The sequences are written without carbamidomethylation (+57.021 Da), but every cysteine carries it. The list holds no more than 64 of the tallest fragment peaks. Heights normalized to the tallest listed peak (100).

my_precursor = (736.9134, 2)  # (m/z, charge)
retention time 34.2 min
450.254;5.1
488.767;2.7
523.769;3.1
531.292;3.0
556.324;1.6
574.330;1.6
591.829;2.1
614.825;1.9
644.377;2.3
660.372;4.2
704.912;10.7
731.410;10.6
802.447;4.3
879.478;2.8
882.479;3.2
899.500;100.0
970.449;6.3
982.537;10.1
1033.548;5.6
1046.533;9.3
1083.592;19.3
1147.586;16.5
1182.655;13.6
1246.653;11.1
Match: LIVTM[Oxidation]PASINIER (high, 99%)
Mods: oxidation on M5
Chemical formula: C64H113N17O20S
Matched intensity: 91%
Organism: Arabidopsis thaliana
Measured neutral mass: 1471.812 Da
Assigned peaks: 450.254 -> y8++ | 523.769 -> y9++ | 531.292 -> y4+ | 556.324 -> b5-H2O+ | 574.330 -> b5+ | 614.825 -> y11-H2O++ | 644.377 -> y5+ | 704.912 -> precursor-CH4SO++ | 731.410 -> y6+ | 802.447 -> y7+ | 882.479 -> y8-NH3+ | 899.500 -> y8+ | 982.537 -> y9-CH4SO+ | 1046.533 -> y9+ | 1083.592 -> y10-CH4SO+ | 1147.586 -> y10+ | 1182.655 -> y11-CH4SO+ | 1246.653 -> y11+

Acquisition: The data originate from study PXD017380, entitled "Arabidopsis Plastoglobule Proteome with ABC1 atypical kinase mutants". In terms of species, the sample is from Arabidopsis thaliana. Sample conditions: strain: Col-0; time: 2.5 weeks growth; medium: soil, 16 hour photoperiod. Protease for the digest: trypsin. MS instrument: Q Exactive.